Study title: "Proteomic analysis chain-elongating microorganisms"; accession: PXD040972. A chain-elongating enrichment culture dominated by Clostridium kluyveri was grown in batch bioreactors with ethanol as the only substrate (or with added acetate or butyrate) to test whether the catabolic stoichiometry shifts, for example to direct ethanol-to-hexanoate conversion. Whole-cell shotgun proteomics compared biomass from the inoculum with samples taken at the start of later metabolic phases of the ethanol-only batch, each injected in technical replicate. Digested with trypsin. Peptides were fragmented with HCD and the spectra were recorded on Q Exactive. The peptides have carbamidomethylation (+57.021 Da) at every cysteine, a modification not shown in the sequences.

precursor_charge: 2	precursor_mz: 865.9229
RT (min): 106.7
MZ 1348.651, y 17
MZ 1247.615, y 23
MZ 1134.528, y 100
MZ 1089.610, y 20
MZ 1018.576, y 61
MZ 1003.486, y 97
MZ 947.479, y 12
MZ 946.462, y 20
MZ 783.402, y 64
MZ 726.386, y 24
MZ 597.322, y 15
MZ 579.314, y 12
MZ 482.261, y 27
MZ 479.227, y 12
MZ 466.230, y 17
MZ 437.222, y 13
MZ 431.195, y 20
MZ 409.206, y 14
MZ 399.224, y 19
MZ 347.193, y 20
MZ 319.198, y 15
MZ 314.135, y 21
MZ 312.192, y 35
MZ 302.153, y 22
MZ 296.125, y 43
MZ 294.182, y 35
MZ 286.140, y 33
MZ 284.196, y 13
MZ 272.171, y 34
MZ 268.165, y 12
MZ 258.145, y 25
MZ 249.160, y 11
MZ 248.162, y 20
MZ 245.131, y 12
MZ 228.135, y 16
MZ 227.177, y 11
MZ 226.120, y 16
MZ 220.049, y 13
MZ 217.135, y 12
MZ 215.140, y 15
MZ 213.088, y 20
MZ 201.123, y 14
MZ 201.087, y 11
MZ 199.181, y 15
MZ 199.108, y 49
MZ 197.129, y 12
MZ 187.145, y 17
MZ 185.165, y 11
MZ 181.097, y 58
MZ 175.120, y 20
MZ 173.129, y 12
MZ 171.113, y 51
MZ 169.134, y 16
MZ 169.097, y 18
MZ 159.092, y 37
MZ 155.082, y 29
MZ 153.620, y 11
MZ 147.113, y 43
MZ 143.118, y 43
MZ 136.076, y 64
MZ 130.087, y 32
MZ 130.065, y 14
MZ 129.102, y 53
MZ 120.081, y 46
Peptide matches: {"GLDPTIMGYGPFYATK": "almost certain"}
Theoretical neutral mass: 1729.8385 Da
Mass error: -4.2 ppm
Intensity explained: 72%
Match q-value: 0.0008
Fragment assignments: 147.113 y1 +K, 248.162 y2 +T, 319.198 y3 +A, 482.261 y4 +Y, 726.386 y6 +PF, 783.402 y7 +G, 946.462 y8 +Y, 1003.486 y9 +G, 1134.528 y10 +M, 1247.615 y11 +I, 1348.651 y12 +T, 171.113 b2 +GL, 286.140 b3 +D, 597.322 b6 +PTI, 129.102 y1-H2O, 130.087 y1-NH3, 466.230 b5-H2O, 579.314 b6-H2O, 143.118 a2, 258.145 a3, 155.082 int GP, 181.097 int PT-H2O, 187.145 int TI-CO, 197.129 int TI-H2O, 199.108 int PT, 213.088 int DP, 215.140 int TI, 217.135 int IM-CO, 245.131 int IM, 294.182 int PTI-H2O, 296.125 int DPT-H2O, 302.153 int IMG, 312.192 int PTI, 314.135 int DPT, 479.227 int PFYA, 120.081 immonium F, 136.076 immonium Y